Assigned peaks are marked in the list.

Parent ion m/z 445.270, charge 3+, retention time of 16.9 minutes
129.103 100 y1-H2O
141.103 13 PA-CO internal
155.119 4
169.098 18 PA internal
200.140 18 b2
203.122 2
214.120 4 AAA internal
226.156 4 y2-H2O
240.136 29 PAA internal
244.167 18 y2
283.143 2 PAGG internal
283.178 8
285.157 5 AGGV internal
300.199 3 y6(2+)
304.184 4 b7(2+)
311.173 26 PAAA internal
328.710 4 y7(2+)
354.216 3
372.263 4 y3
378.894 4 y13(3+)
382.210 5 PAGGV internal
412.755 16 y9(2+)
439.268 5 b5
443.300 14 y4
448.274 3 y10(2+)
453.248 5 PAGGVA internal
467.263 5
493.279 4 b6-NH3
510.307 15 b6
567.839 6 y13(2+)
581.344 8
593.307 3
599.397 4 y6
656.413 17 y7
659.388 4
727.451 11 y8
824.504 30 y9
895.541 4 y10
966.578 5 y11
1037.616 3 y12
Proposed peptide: AKPAAAPAGGVAKPK (99%)
Chemical formula: C60H104N18O16 | Calculated monoisotopic mass: 1332.7878 Da | Matched intensity: 92% | From protein: Large ribosomal subunit protein eL6 (LOC113503104, A0A7E5WJ27) | Position in protein: 10-24 | Cleavage: one end was not made by the enzyme | Stretches of unproven order: A1-K2, G10-V11, P14-K15

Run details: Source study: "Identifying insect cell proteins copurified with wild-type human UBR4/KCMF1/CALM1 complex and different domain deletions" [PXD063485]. In terms of species, the sample is from Trichoplusia ni. For digestion, trypsin was used. Peptides were fragmented with HCD and the spectra were recorded on Orbitrap Exploris 480.